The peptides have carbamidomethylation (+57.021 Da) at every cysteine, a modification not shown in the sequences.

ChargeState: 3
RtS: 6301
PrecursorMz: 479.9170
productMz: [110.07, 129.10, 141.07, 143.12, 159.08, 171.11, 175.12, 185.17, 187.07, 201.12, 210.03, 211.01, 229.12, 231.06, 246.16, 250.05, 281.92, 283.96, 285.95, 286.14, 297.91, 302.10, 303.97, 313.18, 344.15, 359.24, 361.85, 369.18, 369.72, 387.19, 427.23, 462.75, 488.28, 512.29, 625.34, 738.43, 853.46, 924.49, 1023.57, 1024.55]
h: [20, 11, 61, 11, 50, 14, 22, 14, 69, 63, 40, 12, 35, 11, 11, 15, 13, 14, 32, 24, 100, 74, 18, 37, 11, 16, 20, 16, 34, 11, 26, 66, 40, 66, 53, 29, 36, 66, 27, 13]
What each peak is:
y1 175.12
y2 246.16
y3 359.24
y4 488.28
y5 625.34
y5(2+) 313.18
y6 738.43
y6(2+) 369.72
y7 853.46
y7(2+) 427.23
y8 924.49
y8(2+) 462.75
y9 1023.57
y9(2+) 512.29
b2 187.07
b3 302.10
a2 159.08
int. VA-28 143.12
int. VA 171.11
int. DI-28 201.12
int. DI 229.12
int. DD 231.06
int. VAD 286.14
int. DDI 344.15
Imm-H 110.07
Sequences that fit: {"ADDIVADLHELAR": "firm, 99%"}
Precursor mass error: +2.2 ppm; Bond coverage: 11 of 12; Neutral mass: 1436.729 Da; Order taken from the database: A1-D2

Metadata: The proteins were cleaved with trypsin. Tandem mass spectra were obtained on Q Exactive.